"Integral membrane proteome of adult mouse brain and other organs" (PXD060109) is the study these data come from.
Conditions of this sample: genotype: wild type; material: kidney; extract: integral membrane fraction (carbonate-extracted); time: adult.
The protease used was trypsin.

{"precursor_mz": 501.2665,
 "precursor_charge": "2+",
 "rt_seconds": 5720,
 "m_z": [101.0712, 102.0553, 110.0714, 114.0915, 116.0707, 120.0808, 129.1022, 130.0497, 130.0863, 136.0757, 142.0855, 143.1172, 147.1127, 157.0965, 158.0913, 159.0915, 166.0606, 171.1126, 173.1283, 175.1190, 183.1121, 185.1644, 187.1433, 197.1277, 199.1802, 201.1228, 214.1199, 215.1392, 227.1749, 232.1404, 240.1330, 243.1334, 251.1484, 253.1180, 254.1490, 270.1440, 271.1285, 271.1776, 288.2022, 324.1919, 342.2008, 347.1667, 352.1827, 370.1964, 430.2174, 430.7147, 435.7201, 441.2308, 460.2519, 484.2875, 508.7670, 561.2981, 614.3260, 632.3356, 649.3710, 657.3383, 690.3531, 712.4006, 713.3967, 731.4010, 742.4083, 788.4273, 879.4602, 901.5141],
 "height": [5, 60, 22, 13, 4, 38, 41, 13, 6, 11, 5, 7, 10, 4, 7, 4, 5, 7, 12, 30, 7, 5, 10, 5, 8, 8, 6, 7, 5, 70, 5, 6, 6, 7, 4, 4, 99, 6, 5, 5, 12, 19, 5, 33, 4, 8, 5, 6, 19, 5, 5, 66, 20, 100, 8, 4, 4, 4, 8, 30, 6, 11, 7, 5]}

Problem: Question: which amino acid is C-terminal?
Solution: It is arginine (R).

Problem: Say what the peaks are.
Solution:
175.1190 y1
232.1404 y2
347.1667 y3
460.2519 y4
561.2981 y5
632.3356 y6
731.4010 y7
142.0855 b1
271.1285 b2
370.1964 b3
441.2308 b4
158.0913 y1-NH3
614.3260 y6-H2O
713.3967 y7-H2O
253.1180 b2-H2O
352.1827 b3-H2O
114.0915 a1
243.1334 a2
342.2008 a3
143.1172 internal-VA-CO
171.1126 internal-VA
187.1433 internal-TL-CO
197.1277 internal-TL-H2O
215.1392 internal-TL
102.0553 Imm-E

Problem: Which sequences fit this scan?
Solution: (fo)-IEVATLDGR - high

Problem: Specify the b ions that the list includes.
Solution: b1, b2, b3 and b4.